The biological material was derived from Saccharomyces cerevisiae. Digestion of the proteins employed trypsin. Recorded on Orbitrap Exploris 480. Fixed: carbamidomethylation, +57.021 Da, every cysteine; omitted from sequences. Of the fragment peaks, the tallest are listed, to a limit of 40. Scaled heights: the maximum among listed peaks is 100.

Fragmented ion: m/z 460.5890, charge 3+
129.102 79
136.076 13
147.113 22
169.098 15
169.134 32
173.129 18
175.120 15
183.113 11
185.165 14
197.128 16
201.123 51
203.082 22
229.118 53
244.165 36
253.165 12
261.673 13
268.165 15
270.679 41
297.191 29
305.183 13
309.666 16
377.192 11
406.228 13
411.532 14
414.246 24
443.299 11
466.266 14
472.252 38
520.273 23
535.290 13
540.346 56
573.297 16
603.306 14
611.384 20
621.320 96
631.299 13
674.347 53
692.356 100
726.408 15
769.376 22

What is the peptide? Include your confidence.
* PVAPTSTDAPAKPK (99%)

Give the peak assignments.
147.113 y1, 244.165 y2, 443.299 y4, 540.346 y5, 270.679 y5^2+, 611.384 y6, 726.408 y7, 197.128 b2, 268.165 b3, 466.266 b5, 769.376 b8, 129.102 y1-18, 535.290 b6-18, 169.134 a2, 297.191 internal-PAK

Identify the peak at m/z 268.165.
The peak at m/z 268.165 is assigned to b3, which represents the first 3 residues (PVA), charge 1+.

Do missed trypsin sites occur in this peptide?
None present.

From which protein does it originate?
Mitochondrial distribution and morphology protein 38 (MDM38, Q08179), residues 67 to 80.